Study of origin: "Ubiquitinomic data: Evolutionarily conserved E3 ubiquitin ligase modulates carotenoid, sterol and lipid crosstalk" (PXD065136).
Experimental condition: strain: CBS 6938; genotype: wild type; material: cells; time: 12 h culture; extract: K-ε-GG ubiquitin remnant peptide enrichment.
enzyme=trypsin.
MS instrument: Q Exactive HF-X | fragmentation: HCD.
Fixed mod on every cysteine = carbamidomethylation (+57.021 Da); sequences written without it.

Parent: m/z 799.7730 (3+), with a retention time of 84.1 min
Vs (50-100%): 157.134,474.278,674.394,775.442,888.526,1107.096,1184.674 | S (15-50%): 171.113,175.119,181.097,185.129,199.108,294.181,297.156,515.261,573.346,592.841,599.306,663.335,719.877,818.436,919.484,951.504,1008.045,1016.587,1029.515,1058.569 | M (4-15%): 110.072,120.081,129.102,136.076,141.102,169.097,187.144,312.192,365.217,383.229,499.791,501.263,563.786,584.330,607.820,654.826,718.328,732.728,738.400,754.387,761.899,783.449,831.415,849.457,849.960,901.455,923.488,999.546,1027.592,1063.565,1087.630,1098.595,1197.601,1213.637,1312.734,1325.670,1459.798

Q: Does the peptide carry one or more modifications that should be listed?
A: Yes; a diglycine remnant of ubiquitin on K20.

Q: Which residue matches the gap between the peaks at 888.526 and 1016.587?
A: A residue mass of 128.059, that of glutamine (Q), matches the observed gap of 128.061.

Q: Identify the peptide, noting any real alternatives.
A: {"ALPTLGFTHFQPAQLTTVGK[GG]R": "99%"}

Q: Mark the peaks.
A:
175.119: y1
474.278: y3
573.346: y4
674.394: y5
775.442: y6
888.526: y7
1016.587: y8
1087.630: y9
1184.674: y10
592.841: y10++
1312.734: y11
1459.798: y12
849.457: y14++
951.504: y16++
1008.045: y17++
1058.569: y18++
1107.096: y19++
738.400: y19+++
185.129: b2
383.229: b4
1213.637: b11
499.791: y8-H2O++
584.330: y10-NH3++
365.217: b4-H2O
157.134: a2
141.102: int(PA-CO)
169.097: int(PA)
171.113: int(LG)
181.097: int(PT-H2O)
199.108: int(PT)
294.181: int(LPT-H2O)
297.156: int(QPA)
312.192: int(LPT)
110.072: immonium H
120.081: immonium F
849.960: y14++ iso1